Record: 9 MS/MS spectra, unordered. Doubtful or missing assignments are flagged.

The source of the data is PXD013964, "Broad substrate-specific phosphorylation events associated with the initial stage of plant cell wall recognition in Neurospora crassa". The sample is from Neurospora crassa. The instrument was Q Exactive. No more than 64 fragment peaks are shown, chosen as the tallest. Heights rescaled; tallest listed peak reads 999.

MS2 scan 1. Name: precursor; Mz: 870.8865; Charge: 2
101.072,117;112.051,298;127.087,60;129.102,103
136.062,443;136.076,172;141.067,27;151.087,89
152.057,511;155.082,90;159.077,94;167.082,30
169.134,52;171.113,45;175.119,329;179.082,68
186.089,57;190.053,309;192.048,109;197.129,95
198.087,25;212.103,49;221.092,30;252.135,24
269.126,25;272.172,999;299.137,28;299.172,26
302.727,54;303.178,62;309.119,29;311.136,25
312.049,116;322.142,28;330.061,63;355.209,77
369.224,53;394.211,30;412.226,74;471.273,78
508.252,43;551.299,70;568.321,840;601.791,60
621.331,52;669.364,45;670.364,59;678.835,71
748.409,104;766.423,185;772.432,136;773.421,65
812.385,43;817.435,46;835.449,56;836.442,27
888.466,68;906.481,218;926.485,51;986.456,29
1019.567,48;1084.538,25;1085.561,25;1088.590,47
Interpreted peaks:
immonium Q	101.072
b2	171.113
y1	175.119
b3	299.172
y2	303.178
internal-PPAQ	394.211
y4	471.273
y5-NH3	551.299
y5	568.321
y6	669.364
y7-H2O	748.409
y7	766.423
y8-H3PO4	835.449
y8-H3PO4 iso1	836.442
y9-H3PO4	906.481
y9-H2O	986.456
y10-H3PO4	1019.567
Likeliest peptide: LGQGT[Phospho]SIAS[Phospho]PTPPAQR
Chance of being right: 0.50
Close rivals: LGQGTS[Phospho]IAS[Phospho]PTPPAQR - 0.50
Localization is not certain.

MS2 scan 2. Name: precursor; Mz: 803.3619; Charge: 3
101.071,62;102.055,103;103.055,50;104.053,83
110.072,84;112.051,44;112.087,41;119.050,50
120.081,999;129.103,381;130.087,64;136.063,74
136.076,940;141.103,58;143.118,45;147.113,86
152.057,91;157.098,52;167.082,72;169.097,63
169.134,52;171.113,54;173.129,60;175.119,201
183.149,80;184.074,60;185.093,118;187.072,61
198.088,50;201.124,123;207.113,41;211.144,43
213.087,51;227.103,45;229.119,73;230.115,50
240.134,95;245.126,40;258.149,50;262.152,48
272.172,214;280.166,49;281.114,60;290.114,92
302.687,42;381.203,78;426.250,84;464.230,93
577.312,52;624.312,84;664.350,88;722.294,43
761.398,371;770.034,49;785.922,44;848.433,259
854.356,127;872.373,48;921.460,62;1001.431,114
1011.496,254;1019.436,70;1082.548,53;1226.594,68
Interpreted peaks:
immonium M	104.053
immonium R-NH3	112.087
immonium F	120.081
immonium Y	136.076
internal-SP-CO	157.098
internal-SP-H2O	167.082
internal-SI-CO	173.129
y1	175.119
internal-SP	185.093
internal-SI	201.124
b3(2+)	213.087
y2-NH3	245.126
y2	262.152
internal-AMS	290.114
y7(2+)	381.203
b4-H3PO4	426.250
y4	464.230
y5	577.312
y6	664.350
y7	761.398
y8	848.433
b8-H2O	854.356
b8	872.373
b9-H3PO4	921.460
b9-H2O	1001.431
y9	1011.496
b9	1019.436
y10	1082.548
y12	1226.594
Likeliest peptide: RTS[Phospho]VFGGSFYGSAYSPSIAMSR
Chance of being right: 0.75
Close rivals: RT[Phospho]SVFGGSFYGSAYSPSIAMSR - 0.25
Localization is not certain.

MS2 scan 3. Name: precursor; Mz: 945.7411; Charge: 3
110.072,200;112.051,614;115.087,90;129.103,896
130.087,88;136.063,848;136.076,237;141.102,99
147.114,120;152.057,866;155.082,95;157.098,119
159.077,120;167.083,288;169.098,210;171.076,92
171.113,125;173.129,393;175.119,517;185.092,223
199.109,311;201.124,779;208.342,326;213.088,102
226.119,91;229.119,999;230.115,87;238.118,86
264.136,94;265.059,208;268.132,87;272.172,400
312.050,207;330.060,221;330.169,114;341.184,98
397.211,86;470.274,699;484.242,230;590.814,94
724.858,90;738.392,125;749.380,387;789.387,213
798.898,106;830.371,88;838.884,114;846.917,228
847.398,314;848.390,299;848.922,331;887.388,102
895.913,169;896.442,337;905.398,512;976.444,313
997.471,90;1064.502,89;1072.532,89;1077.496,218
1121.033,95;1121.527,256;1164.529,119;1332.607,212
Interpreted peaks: none made
Likeliest peptide: no peptide assigned

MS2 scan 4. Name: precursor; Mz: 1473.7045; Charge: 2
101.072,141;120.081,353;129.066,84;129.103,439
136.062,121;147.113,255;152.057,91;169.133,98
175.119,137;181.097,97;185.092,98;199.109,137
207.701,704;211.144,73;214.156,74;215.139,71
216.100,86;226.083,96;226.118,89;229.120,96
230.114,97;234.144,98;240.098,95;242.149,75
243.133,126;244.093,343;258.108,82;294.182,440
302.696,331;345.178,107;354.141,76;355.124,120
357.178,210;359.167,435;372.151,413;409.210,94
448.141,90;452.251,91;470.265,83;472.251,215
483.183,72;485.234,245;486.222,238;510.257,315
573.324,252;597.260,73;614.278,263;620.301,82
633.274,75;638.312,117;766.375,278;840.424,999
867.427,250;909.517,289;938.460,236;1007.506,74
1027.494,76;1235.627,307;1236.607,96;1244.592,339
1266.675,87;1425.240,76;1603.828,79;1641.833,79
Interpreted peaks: none made
Likeliest peptide: not identified

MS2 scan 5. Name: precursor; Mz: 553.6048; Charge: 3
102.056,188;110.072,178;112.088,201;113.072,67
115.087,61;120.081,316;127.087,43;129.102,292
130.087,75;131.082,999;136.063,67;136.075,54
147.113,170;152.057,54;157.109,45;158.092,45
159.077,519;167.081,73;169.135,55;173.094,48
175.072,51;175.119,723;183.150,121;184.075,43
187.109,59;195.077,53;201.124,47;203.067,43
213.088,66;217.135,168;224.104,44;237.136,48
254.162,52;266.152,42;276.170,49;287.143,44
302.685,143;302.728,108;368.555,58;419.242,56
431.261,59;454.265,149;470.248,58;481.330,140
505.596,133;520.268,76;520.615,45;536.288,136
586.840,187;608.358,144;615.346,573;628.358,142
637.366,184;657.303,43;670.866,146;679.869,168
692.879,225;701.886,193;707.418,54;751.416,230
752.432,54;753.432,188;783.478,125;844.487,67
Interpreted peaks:
immonium E	102.056
immonium H	110.072
immonium R-NH3	112.088
a2	131.082
y1-H2O	157.109
y1-NH3	158.092
b2	159.077
y1	175.119
y2	276.170
y8(2+)	454.265
y4	470.248
y11-H3PO4(2+)	586.840
y13-H3PO4(2+)	701.886
y7	751.416
y7 iso1	752.432
Likeliest peptide: SAETS[Phospho]PVRPALGHTR
Chance of being right: 0.98
Close rivals: none found
Elemental formula: C66H112N23O25P; Explained intensity: 42%; Order not shown by the fragments: S1-A2, E3-V7, P9-L11, G12-H13

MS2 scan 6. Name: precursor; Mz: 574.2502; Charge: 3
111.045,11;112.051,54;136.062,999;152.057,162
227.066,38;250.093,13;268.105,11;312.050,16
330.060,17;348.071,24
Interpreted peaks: none made
Likeliest peptide: no confident match

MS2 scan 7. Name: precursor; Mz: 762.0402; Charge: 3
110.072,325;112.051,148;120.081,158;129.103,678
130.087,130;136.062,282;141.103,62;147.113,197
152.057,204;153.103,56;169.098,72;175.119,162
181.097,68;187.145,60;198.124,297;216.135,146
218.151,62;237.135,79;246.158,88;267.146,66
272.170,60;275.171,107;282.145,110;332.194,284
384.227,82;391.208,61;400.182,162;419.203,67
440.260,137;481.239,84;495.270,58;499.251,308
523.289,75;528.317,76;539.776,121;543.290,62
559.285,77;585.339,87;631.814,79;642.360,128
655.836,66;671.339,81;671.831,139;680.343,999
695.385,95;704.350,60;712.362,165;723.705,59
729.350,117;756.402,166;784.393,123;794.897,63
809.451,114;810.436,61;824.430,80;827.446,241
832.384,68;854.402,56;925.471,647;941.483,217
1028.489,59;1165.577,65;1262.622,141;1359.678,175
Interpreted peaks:
immonium H	110.072
y1-H2O	129.103
y1-NH3	130.087
internal-AP-CO	141.103
y1	147.113
internal-AP	169.098
b2-H2O	198.124
b2	216.135
y2	218.151
y3	275.171
internal-PPS	282.145
y4	332.194
b4-H3PO4	384.227
internal-PPSH	419.203
y6	528.317
y12(2+)	539.776
y7	585.339
y14(2+)	631.814
y8	642.360
y15-H2O(2+)	671.339
y15-NH3(2+)	671.831
y15(2+)	680.343
b14(2+)	729.350
y9	756.402
y18(2+)	794.897
y10	827.446
b8	854.402
y11	941.483
y13	1165.577
y14	1262.622
y15	1359.678
Likeliest peptide: KSS[Phospho]VTISAAPPSHNANGGPVGGAK
Chance of being right: 0.60
Close rivals: KSSVT[Phospho]ISAAPPSHNANGGPVGGAK - 0.20; KS[Phospho]SVTISAAPPSHNANGGPVGGAK - 0.15
Localization is not certain.

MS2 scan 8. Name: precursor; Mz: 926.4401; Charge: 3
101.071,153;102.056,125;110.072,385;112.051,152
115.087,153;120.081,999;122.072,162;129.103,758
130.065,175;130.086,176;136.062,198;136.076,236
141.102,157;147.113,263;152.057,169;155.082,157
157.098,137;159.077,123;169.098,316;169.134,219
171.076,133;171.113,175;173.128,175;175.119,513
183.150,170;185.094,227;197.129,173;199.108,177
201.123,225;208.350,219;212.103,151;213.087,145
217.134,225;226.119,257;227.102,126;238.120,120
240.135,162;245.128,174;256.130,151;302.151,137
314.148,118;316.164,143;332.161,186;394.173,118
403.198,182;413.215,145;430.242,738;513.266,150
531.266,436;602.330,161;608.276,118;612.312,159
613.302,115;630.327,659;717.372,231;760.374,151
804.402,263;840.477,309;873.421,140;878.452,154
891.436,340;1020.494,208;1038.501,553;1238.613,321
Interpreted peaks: none made
Likeliest peptide: no peptide assigned

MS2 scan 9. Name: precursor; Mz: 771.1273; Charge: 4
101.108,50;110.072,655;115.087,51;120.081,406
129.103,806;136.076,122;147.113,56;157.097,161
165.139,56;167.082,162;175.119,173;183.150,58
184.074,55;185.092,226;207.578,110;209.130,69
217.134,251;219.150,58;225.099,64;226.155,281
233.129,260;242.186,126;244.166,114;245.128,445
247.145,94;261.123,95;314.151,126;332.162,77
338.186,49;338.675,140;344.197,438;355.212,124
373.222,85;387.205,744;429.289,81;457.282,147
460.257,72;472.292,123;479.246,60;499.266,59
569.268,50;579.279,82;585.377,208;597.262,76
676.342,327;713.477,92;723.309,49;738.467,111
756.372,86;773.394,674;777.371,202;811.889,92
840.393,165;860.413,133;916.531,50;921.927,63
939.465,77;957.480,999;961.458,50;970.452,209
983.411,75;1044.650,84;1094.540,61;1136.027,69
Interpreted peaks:
a1	101.108
immonium H	110.072
immonium F	120.081
immonium Y	136.076
internal-PS-CO	157.097
internal-PS-H2O	167.082
y1	175.119
internal-PS	185.092
b2-NH3	209.130
internal-PF-CO	217.134
internal-FV-CO	219.150
internal-SH	225.099
b2	226.155
internal-PY-CO	233.129
internal-LK	242.186
internal-PF	245.128
internal-FV	247.145
internal-PY	261.123
internal-PSF-H2O	314.151
internal-PSF	332.162
y2	338.186
y6(2+)	338.675
internal-PFV	344.197
b3-H2O	355.212
b3	373.222
y7(2+)	387.205
internal-PFVL	457.282
internal-KPSF	460.257
b4	472.292
y9(2+)	479.246
b5	585.377
internal-PSSTSH	597.262
y6	676.342
b6	713.477
y7-NH3	756.372
y7	773.394
y15(2+)	777.371
y16-H3PO4(2+)	811.889
y17-H3PO4(2+)	840.393
y18-H3PO4(2+)	921.927
y9-H2O	939.465
y9	957.480
y19-H3PO4(2+)	970.452
y10	1094.540
y22-H3PO4(2+)	1136.027
Likeliest peptide: KPFVLKPSFPYGS[Phospho]PSSTSHPSPPGPSYR
Chance of being right: 0.95
Close rivals: none found
Elemental formula: C140H206N35O42P; Explained intensity: 81%; Order not shown by the fragments: K1-P2, P7-S13, P14-S18, P20-S21, P23-S26